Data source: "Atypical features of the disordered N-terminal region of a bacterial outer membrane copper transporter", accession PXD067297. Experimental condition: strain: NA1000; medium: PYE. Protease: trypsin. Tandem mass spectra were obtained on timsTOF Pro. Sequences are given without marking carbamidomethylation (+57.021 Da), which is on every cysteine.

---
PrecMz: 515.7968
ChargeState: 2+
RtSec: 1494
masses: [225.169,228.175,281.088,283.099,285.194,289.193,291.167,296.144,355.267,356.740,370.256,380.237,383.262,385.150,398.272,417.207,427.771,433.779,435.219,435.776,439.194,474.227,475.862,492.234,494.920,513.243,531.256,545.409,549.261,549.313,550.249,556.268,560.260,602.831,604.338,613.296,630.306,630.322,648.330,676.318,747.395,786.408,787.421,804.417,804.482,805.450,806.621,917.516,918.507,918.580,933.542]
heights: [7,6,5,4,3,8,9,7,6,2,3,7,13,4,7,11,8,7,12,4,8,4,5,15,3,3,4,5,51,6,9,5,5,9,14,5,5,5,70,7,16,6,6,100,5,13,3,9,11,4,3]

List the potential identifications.
ILGVVGGSGSGK
Estimated confidence: firm

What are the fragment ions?
y3	291.167
a4	355.267
b4	383.262
y5-H2O	417.207
y5	435.219
y6-H2O	474.227
y6	492.234
y7-H2O	531.256
y7	549.261
y8-H2O	630.322
y8	648.330
y9	747.395
y10-H2O	786.408
y10	804.417

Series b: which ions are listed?
b4.

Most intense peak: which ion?
m/z 804.417, ion y10, the last 10 residues (GVVGGSGSGK), charge 1+.